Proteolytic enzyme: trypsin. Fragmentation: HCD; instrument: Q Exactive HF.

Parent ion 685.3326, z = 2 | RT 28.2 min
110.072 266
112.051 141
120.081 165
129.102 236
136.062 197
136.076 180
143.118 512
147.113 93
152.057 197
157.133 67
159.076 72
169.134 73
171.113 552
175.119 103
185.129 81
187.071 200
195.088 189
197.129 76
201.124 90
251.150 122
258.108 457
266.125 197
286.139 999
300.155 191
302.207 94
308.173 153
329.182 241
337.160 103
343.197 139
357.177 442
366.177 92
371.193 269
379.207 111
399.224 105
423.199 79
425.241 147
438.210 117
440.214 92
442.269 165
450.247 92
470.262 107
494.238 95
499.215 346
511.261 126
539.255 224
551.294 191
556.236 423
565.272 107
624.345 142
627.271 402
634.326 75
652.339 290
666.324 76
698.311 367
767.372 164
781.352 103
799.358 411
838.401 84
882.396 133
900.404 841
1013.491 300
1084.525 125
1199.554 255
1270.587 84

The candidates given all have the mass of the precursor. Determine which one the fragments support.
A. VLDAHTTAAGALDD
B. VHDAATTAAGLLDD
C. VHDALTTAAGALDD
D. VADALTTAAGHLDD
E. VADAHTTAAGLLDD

D: VADALTTAAGHLDD. Per candidate, the matched b and y ions number 2 for A, 5 for B, 2 for C, 14 for D and 10 for E.

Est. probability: 0.99
Ion assignments:
110.072 imm(H)
143.118 a2+
157.133 internal AL-CO
159.076 internal AD-CO
171.113 b2+
185.129 internal AL
187.071 internal AD
195.088 internal GH
251.150 internal HL
258.108 internal ADA
266.125 internal AGH
286.139 b3+
300.155 internal DAL
308.173 internal GHL
329.182 a4+
337.160 internal AAGH
357.177 b4+
366.177 internal HLD
371.193 internal ADAL
379.207 internal AGHL
423.199 internal GHLD
442.269 a5+
470.262 b5+
499.215 y4+
556.236 y5+
627.271 y6+
698.311 y7+
781.352 y8-H2O+
799.358 y8+
882.396 y9-H2O+
900.404 y9+
1013.491 y10+
1084.525 y11+
1199.554 y12+
1270.587 y13+